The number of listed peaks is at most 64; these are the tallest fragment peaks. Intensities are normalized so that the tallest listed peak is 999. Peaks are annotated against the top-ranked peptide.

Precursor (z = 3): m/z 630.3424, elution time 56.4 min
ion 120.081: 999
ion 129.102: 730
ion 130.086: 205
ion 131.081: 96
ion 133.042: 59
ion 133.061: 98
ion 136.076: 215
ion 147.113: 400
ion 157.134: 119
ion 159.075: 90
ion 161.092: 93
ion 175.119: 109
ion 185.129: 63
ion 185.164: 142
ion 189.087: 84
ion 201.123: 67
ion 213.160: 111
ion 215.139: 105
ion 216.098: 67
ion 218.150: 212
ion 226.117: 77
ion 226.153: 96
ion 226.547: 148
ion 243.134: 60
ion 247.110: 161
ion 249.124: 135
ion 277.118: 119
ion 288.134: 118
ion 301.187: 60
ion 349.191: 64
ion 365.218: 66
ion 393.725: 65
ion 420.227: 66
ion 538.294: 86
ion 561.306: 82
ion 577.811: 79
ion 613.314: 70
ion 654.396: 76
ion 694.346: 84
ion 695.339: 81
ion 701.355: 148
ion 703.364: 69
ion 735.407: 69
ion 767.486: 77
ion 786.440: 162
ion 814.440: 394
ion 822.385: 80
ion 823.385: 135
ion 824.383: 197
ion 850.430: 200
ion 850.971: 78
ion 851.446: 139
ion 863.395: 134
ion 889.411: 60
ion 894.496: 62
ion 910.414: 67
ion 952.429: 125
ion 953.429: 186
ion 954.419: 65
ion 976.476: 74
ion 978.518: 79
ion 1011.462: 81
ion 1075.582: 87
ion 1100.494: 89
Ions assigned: 120.081 imm(F) | 129.102 y1-H2O | 147.113 y1 | 814.440 b7 | 218.150 y2 | 130.086 y1-NH3 | 850.430 y7 | 701.355 b6 | 161.092 a2 | 1075.582 y9 | 538.294 y9++ | 189.087 b2 | 978.518 y8 | 577.811 b10++ | 850.971 y14++ | 735.407 y6 | 201.123 y2-NH3 | 365.218 y3 | 894.496 y15++
Candidate: TSNIRELPKDLQEFAK - 99%
Monoisotopic mass: 1888.0054 Da | Mass error: -0.0 ppm | Explained intensity: 48% | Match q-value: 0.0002 | Protein match: Succinyl-CoA synthetase, beta subunit (Ferpe_0305, H9UAA3) | Position in protein: 144-159 | Neutral mass: 1888.005 Da | Order not shown by the fragments: N3-E6, L11-E13

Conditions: Sample: Fervidobacterium pennivorans DSM 9078. Sample details: strain: DSM 9078; genome: CP003260. Proteins were cut into peptides with trypsin. Spectrometer: Orbitrap Exploris 480.